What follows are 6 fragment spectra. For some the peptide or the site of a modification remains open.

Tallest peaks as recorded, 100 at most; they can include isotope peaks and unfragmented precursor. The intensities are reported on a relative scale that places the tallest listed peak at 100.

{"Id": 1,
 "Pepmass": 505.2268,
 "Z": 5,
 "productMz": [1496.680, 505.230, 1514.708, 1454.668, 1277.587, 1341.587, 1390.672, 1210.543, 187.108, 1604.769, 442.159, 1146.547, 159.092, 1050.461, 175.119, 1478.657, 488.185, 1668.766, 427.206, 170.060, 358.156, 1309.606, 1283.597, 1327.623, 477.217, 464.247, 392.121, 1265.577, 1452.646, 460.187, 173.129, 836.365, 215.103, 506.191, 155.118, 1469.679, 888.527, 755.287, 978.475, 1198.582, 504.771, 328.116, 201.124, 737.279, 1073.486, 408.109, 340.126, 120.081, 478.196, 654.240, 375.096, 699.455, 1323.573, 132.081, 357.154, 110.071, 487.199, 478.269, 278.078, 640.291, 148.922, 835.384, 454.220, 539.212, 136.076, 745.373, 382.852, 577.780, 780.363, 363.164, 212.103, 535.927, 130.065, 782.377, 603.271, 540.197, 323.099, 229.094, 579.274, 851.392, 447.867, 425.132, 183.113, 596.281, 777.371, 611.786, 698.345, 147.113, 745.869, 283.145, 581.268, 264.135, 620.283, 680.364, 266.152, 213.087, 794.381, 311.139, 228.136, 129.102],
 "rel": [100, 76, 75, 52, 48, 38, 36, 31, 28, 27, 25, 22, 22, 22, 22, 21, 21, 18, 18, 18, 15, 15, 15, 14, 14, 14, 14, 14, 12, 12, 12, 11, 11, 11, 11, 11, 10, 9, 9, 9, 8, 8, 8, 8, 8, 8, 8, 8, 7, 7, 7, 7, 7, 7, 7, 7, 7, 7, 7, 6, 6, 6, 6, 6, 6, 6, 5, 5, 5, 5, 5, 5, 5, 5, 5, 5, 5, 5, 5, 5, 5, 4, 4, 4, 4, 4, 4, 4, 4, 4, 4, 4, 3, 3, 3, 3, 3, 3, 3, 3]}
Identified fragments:
* 110.071 = imm. H
* 175.119 = y1
* 212.103 = b2
* 328.116 = int PDD
* 425.132 = b4-17
* 427.206 = y3
* 442.159 = b4
* 447.867 = y10^3+
* 505.230 = parent^5+
* 539.212 = b5
* 540.197 = int PDDPD
* 654.240 = b6
* 737.279 = b7-18
* 745.373 = y12-64^2+
* 745.869 = y12-64^2+ 13C
* 755.287 = b7
* 777.371 = y12^2+
* 1073.486 = y8
* 1146.547 = y9-64
* 1210.543 = y9
* 1277.587 = y10-64
* 1323.573 = y10-18
* 1341.587 = y10
* 1390.672 = y11-64
* 1454.668 = y11
* 1604.769 = y13-64
* 1668.766 = y13
Proposed sequence: NPDDPDTVDVIMHM[Oxidation]LDRDHDR (0.98)

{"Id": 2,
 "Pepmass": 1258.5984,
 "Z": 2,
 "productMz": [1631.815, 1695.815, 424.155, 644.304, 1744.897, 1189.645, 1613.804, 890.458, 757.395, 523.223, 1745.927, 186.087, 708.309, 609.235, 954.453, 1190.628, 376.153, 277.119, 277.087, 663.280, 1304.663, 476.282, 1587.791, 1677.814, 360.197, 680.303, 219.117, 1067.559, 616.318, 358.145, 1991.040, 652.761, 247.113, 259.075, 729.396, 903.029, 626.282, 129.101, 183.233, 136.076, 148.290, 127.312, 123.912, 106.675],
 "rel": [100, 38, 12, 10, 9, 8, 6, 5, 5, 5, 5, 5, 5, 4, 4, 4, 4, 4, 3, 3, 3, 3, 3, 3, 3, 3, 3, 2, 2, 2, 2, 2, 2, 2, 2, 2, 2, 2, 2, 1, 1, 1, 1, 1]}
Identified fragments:
* 186.087 = b2
* 358.145 = int EM[Oxidation]V-18
* 360.197 = int M[Oxidation]VI
* 376.153 = int EM[Oxidation]V
* 424.155 = int FEM[Oxidation]
* 476.282 = y4
* 523.223 = int FEM[Oxidation]V
* 609.235 = b5
* 644.304 = b6-64
* 708.309 = b6
* 890.458 = y8-64
* 954.453 = y8
* 1067.559 = y9
* 1189.645 = y11-64
* 1631.815 = y15-64
* 1677.814 = y15-18
* 1695.815 = y15
* 1744.897 = y16-64
Proposed sequence: GQFEM[Oxidation]VIPTEDSVITEM[Oxidation]TSTLR (0.90)

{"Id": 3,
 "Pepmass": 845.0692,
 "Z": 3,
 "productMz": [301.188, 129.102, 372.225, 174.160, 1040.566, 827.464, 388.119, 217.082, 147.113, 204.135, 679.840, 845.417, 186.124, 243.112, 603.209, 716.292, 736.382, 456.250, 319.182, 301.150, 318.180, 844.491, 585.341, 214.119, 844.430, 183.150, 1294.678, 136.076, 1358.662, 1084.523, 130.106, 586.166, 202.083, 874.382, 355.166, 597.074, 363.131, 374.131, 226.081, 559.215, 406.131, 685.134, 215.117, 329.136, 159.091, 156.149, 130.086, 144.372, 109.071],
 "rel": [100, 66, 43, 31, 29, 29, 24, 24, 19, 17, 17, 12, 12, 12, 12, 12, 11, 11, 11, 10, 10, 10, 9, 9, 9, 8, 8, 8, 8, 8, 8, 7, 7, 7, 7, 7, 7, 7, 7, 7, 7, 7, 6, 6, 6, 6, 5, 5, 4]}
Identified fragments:
* 129.102 = y1-18
* 130.086 = y1-17
* 130.106 = y1-18 13C
* 147.113 = y1
* 186.124 = y2-18
* 202.083 = int NS
* 204.135 = y2
* 214.119 = int VN
* 243.112 = int QN
* 301.188 = y3
* 372.225 = y4
* 374.131 = int NSGD
* 388.119 = b3-18
* 406.131 = b3
* 456.250 = int NVEI
* 585.341 = y6
* 603.209 = b5-18
* 716.292 = b6-18
* 827.464 = y8
* 1040.566 = y10
* 1294.678 = y13-17
Proposed sequence: EEM[Oxidation]SQLTGQNSGDVNVEINVAPGK via the M+1 peak (0.90)

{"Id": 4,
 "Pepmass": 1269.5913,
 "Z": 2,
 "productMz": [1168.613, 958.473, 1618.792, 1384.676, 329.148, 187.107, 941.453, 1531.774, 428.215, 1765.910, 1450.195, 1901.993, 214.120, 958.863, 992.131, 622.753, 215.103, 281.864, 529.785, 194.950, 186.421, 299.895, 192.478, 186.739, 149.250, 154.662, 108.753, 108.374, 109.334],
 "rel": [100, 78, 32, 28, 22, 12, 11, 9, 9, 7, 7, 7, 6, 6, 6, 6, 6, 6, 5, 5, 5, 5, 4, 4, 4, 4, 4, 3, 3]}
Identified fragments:
* 187.107 = a2
* 214.120 = int VN
* 215.103 = b2
* 329.148 = b3
* 428.215 = b4
* 941.453 = y8-17
* 958.473 = y8
* 1168.613 = y10
* 1384.676 = y12
* 1618.792 = y14
Proposed sequence: DVNVTEDFSFSEPLPNTTNQQR (0.90)

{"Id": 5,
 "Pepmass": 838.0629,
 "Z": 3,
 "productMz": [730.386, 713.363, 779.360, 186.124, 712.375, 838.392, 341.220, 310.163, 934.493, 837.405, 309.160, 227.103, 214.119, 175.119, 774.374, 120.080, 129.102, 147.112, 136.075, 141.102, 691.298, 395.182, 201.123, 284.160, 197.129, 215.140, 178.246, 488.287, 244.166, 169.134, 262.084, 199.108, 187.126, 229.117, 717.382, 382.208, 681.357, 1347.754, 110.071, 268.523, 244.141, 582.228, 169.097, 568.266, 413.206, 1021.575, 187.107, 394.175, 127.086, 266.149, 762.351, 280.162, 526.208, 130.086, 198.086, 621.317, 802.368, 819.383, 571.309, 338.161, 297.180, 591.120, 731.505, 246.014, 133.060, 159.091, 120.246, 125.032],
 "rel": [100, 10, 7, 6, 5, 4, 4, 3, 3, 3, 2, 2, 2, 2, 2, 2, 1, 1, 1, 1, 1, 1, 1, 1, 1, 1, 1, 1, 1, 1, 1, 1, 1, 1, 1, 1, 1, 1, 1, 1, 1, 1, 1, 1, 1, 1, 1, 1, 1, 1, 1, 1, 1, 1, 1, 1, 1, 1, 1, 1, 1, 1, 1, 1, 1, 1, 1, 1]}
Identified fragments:
* 110.071 = imm. H
* 159.091 = imm. W
* 175.119 = y1
* 199.108 = int PE-28
* 201.123 = b2
* 227.103 = int PE
* 712.375 = b7-18
* 730.386 = b7
Proposed sequence: SLSIESLC[+45.9877]PEDGHRLADWQPGR (0.60)

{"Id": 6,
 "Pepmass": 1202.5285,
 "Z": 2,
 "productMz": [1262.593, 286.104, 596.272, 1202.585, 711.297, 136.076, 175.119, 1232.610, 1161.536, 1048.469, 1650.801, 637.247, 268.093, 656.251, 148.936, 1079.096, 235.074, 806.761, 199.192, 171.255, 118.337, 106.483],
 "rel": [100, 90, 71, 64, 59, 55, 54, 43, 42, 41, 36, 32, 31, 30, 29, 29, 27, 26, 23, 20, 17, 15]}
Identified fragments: no ion series assigned
Proposed sequence: unknown

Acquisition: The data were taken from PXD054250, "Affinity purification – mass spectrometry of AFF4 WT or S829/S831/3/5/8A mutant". In terms of species, the sample is from Homo sapiens. Peptides were generated by digestion with trypsin. The spectra were recorded on Orbitrap Fusion Lumos. Charge deconvolution was applied to those fragments whose charge was readable.